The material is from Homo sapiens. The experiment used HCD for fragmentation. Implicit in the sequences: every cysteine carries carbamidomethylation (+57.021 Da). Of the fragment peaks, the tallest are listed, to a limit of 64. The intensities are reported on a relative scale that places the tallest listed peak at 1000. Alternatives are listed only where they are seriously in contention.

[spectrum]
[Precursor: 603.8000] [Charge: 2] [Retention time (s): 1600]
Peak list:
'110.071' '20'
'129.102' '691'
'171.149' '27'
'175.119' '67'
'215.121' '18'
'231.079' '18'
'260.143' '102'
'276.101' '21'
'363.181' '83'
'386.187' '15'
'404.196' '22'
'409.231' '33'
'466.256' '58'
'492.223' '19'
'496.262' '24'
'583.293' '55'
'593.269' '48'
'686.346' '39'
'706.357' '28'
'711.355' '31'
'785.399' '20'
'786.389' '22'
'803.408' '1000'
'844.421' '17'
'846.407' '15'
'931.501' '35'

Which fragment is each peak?
175.119 [y1] | 363.181 [y3] | 492.223 [y4] | 593.269 [y5] | 706.357 [y6] | 803.408 [y7] | 931.501 [y8] | 466.256 [y8++] | 276.101 [b3] | 404.196 [b4] | 844.421 [b8] | 785.399 [y7-H2O] | 386.187 [b4-H2O] | 260.143 [internal-MK]

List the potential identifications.
SGMKPLTEGMR [99%]

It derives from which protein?
Diphthine methyltransferase (DPH7, Q9BTV6), residues 394 to 404.

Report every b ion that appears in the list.
b3, b4 and b8.

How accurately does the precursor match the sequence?
Theory gives m/z 603.8021; the error is then -3.5 ppm.